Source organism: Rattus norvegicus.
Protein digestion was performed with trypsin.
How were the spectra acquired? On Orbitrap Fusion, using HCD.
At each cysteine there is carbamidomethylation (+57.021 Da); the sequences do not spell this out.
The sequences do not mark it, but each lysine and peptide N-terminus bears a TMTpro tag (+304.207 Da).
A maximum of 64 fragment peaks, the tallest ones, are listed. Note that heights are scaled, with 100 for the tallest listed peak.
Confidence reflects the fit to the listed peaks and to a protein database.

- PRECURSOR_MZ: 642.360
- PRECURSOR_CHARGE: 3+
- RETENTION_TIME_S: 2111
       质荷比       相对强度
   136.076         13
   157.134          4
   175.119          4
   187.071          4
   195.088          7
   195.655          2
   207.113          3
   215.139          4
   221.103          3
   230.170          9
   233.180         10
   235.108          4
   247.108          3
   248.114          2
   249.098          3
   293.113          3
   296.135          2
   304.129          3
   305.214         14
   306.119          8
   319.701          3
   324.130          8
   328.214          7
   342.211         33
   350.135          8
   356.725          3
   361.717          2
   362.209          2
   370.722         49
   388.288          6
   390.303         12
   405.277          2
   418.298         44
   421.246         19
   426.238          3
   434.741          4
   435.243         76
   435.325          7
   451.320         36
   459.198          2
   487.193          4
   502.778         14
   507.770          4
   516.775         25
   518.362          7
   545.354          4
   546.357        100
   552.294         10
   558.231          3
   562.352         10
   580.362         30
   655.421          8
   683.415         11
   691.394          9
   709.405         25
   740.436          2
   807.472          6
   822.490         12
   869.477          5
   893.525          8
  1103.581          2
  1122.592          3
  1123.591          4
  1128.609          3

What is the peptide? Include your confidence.
IQHGEYALEEK
Probability correct: 0.99

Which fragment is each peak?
{"y1": 451.320, "y2": 580.362, "y3": 709.405, "y4": 822.490, "y5": 893.525, "b1": 418.298, "b2": 546.357, "b3": 683.415, "b3^2": 342.211, "b4": 740.436, "b4^2": 370.722, "b5": 869.477, "b5^2": 435.243, "b6^2": 516.775, "b7": 1103.581, "b7^2": 552.294, "y2-H2O": 562.352, "y3-H2O": 691.394, "b4-H2O^2": 361.717, "b4-NH3^2": 362.209, "b5-H2O^2": 426.238, "b6-H2O^2": 507.770, "a1": 390.303, "a2": 518.362, "a3": 655.421, "GE internal": 187.071, "HG internal": 195.088, "YA-CO internal": 207.113, "YA internal": 235.108, "EY internal": 293.113, "HGE-H2O internal": 306.119, "HGE internal": 324.130, "GEY internal": 350.135, "HGEY internal": 487.193, "imm Y": 136.076, "whole tag": 305.214}

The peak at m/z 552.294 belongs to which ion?
You are looking at b7^2 at m/z 552.294, which corresponds to the first 7 residues (IQHGEYA), charge 2+.

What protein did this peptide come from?
Rho guanine nucleotide exchange factor 33 (Arhgef33, A0ABK0L5X8), residues 47 to 57.